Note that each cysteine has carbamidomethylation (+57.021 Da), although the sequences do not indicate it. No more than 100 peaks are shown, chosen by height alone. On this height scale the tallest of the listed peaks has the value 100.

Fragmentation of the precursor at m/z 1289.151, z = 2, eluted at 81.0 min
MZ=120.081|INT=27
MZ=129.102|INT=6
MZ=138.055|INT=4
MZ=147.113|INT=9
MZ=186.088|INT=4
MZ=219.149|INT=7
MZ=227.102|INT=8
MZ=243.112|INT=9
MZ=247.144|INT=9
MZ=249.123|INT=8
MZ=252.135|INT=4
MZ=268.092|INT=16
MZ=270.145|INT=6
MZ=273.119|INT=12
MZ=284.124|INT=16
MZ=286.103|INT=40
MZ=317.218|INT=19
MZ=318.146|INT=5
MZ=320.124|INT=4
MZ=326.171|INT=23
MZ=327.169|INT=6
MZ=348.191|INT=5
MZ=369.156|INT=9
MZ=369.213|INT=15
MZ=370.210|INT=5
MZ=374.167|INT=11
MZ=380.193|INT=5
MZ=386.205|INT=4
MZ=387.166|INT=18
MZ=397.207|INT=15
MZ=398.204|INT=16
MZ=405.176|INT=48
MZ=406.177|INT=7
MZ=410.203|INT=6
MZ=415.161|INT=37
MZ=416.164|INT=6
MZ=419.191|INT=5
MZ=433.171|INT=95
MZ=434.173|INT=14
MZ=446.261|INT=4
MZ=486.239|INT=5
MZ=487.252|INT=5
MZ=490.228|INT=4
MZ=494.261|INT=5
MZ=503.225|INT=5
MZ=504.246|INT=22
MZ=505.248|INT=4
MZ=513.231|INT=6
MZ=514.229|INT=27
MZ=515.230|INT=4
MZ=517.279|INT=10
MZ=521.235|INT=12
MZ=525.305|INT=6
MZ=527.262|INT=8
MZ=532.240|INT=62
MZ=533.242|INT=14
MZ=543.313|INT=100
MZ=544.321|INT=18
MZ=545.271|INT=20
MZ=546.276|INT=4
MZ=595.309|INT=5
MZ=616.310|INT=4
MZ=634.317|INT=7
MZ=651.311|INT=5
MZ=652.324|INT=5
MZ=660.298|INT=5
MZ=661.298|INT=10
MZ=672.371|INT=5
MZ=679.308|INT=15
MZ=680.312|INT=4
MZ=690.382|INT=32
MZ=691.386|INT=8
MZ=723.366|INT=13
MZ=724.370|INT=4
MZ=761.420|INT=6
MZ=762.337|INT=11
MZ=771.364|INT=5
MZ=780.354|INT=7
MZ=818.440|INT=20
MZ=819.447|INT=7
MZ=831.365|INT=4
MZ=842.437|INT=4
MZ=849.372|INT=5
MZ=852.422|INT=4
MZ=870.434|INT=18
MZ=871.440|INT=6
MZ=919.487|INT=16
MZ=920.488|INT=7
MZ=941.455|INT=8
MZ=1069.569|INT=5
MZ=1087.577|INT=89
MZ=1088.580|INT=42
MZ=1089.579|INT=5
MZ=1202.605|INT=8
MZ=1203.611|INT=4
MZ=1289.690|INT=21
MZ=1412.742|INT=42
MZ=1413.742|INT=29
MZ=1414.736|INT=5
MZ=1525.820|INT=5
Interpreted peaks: no ion series assigned
Peptide: unassigned

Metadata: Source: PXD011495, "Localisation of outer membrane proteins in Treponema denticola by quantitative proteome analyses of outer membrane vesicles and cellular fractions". Organism: Treponema denticola ATCC 35405. Conditions of this sample: strain: ATCC 35405. Digestion enzyme: trypsin. Mass spectrometer used: Q Exactive.